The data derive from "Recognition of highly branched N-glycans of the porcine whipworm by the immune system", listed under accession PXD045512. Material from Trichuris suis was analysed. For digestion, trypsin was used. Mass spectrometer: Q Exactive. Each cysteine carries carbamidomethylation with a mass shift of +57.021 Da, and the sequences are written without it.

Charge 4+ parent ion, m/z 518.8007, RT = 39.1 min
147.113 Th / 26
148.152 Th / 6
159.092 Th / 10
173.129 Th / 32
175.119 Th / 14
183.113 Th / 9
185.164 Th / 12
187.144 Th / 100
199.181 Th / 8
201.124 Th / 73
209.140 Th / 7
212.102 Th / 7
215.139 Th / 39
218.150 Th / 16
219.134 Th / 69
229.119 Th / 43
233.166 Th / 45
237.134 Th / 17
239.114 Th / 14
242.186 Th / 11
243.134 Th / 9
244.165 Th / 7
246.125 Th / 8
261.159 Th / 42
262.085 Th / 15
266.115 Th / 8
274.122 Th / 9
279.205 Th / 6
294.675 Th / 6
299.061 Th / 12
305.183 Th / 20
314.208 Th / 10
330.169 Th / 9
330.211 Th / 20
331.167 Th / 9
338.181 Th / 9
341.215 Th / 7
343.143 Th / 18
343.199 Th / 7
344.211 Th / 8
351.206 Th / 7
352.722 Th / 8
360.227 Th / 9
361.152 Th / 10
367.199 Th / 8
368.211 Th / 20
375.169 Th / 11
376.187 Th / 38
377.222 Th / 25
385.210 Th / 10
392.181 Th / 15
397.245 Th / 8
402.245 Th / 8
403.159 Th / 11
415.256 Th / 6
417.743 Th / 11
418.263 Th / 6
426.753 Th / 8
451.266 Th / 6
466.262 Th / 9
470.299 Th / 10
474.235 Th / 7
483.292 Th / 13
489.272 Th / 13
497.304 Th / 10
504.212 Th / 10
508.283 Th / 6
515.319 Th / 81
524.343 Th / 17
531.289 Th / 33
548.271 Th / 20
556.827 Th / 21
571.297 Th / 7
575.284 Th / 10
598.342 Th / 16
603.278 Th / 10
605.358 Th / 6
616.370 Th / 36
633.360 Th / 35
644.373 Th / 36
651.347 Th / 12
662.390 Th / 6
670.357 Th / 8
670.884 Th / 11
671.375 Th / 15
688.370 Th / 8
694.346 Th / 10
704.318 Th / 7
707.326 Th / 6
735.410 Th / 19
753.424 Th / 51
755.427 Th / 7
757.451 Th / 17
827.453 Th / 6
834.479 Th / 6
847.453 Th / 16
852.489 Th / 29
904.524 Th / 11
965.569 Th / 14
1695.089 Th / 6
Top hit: LKLDYVDLFLVHTPLSAK
Match probability: 99%
PTMs: none
Formula: C99H158N22O26
Theoretical neutral mass: 2071.1718 Da
Precursor error: +0.9 ppm
Matched intensity: 39%
Bond coverage: 15 of 17
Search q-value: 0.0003
Interpreted peaks: y1 147.113, y2-NH3 201.124, y2 218.150, b2 242.186, y3 305.183, internal-VHT 338.181, internal-FLV 360.227, y7-H2O++ 368.211, internal-DLF 376.187, y7++ 377.222, internal-LDY 392.181, y8-H2O++ 417.743, y4 418.263, y8++ 426.753, internal-LVHT 451.266, b4 470.299, y9++ 483.292, internal-DLFL 489.272, y5-H2O 497.304, y5 515.319, y10++ 556.827, y6 616.370, b5 633.360, y12++ 670.884, y7-H2O 735.410, y7 753.424, y8-H2O 834.479, b7 847.453, y8 852.489, y9 965.569
Likely co-fragmented peptide: NPAPGTIFLLENLR, 3+, precursor 518.96. Ions: y1 175.119, b2 212.102, y3 402.245, y4 531.289, y5 644.373, b7 651.347, y7 904.524